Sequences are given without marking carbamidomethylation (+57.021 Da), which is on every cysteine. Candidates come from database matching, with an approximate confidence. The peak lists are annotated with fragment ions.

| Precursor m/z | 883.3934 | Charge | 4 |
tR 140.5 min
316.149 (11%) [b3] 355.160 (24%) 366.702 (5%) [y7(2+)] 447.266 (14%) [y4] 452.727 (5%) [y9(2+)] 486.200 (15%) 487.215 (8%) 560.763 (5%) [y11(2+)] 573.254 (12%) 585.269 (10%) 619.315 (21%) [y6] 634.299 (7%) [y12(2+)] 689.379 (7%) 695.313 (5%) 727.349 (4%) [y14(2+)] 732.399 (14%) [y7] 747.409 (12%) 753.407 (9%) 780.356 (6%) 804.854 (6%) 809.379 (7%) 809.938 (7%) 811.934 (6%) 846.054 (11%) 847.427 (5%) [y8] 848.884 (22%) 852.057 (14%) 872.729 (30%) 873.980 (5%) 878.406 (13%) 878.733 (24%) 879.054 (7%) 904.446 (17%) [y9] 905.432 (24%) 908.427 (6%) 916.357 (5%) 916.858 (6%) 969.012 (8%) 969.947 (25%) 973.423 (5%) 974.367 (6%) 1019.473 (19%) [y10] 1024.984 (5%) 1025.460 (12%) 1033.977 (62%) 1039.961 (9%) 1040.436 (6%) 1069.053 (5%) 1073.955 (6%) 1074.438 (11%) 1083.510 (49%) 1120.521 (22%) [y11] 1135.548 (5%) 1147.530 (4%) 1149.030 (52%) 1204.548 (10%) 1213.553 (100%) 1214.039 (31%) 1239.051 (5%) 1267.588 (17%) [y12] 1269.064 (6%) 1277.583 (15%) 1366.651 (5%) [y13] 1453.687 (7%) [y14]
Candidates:
#1 SLDPSDAFNGVDCNSLSFLSVFTDGDLGDSGKR with a potassium ion in place of a proton (+37.956 Da); the site is not settled | 40%
#2 other | 60%
Observed mass: 3529.544 Da

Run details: Species listed for the study: Homo sapiens and Mus musculus. Digest: trypsin. Analysis was carried out on Q Exactive.